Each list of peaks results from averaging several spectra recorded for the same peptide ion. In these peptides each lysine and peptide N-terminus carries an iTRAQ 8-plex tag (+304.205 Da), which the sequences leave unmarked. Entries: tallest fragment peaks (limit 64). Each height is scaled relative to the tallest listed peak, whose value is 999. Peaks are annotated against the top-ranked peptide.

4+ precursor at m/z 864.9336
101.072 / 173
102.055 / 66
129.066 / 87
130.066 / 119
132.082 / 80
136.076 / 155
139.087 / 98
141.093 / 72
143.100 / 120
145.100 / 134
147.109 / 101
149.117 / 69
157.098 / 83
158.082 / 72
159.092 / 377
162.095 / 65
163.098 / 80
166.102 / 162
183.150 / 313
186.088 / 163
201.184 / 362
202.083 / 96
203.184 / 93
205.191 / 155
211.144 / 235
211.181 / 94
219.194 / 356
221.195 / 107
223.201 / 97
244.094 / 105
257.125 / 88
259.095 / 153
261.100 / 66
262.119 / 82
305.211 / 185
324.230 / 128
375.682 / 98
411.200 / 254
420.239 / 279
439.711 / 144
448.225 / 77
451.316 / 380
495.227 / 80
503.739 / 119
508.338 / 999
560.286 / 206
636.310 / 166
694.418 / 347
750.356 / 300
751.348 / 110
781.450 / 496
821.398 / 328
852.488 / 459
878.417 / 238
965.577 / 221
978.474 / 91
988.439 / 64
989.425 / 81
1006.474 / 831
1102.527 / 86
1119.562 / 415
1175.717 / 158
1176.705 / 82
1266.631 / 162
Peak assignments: 451.32 (y1 +K); 508.34 (y2 +G); 694.42 (y3 +W); 781.45 (y4 +S); 852.49 (y5 +A); 965.58 (y6 +L); 1175.72 (y8 +PL); 420.24 (b1 +D); 636.31 (b3 +SE); 750.36 (b4 +N); 821.40 (b5 +A); 878.42 (b6 +G); 1006.47 (b7 +Q); 1119.56 (b8 +L); 1266.63 (b9 +F); 1102.53 (b8-NH3); 978.47 (a7); 129.07 (internal AG); 157.10 (internal VG); 183.15 (internal PL-CO); 186.09 (internal NA); 202.08 (internal NS); 211.14 (internal PL); 244.09 (internal EN); 257.13 (internal AGQ); 262.12 (internal FN); 324.23 (internal PLL); 101.07 (Imm-Q); 102.06 (Imm-E); 159.09 (Imm-W); 305.21 (intact tag); 751.35 (b4 iso1); 1176.71 (y8 iso1)
Hits:
1. DSENAGQLFNSDGEQDVGNPLLASWGK (99%)
Formula: C135[13C]14H230N40[15N]2O52 | Theoretical neutral mass: 3455.7055 Da | Matched intensity: 68% | Cleavages seen: 15 of 26 | From protein: RecBCD enzyme subunit RecC (recC, P07648) | Residues: 279-305 | Order taken from the database: S2-E3, N10-N19, P20-L21

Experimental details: This one is from Escherichia coli. Acquired with HCD fragmentation.